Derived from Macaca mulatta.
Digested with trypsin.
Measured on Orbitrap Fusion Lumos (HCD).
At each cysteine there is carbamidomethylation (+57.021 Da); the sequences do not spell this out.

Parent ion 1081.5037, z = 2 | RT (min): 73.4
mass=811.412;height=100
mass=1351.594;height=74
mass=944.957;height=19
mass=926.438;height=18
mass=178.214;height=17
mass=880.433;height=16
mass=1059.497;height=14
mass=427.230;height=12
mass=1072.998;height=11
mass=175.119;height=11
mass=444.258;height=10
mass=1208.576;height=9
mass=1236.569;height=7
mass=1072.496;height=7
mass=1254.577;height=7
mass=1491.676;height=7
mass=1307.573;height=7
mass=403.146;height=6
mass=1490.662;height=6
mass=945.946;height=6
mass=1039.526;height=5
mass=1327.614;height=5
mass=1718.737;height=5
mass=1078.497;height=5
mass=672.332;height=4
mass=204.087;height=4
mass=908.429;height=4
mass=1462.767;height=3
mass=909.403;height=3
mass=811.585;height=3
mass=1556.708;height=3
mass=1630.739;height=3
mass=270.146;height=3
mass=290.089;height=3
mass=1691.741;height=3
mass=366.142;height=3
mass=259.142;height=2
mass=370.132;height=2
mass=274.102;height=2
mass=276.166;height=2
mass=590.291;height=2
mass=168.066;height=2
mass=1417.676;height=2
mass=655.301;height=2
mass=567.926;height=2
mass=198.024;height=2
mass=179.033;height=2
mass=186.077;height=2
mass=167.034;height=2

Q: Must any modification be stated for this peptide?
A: Yes, modified as follows: deamidation on N11.

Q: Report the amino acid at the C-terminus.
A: Arginine [R].

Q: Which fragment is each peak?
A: 175.119 -> y1 +R, 276.166 -> y2 +T, 444.258 -> y4 +PA, 811.412 -> y7 +GFY, 926.438 -> y8 +N(+0.98), 1039.526 -> y9 +I, 1327.614 -> y11 +QC, 1490.662 -> y12 +Y, 880.433 -> y14++ +IR, 944.957 -> y15++ +E, 274.102 -> b3 +TGD, 403.146 -> b4 +E, 672.332 -> b6 +IR, 1236.569 -> b10, 1351.594 -> b11 +N(+0.98), 1718.737 -> b14 +GFY, 259.142 -> y2-NH3, 427.230 -> y4-NH3, 590.291 -> y5-NH3, 908.429 -> y8-H2O, 909.403 -> y8-NH3, 655.301 -> b6-NH3, 1208.576 -> a10, 1072.496 -> precursor-H2O++, 1072.998 -> precursor-NH3++, 270.146 -> int PAT, 1491.676 -> y12 iso1

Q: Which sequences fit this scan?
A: TGDEIRYQCIN(+0.98)GFYPATR
Confidence: 0.99

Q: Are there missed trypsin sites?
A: The peptide has 1, after R6.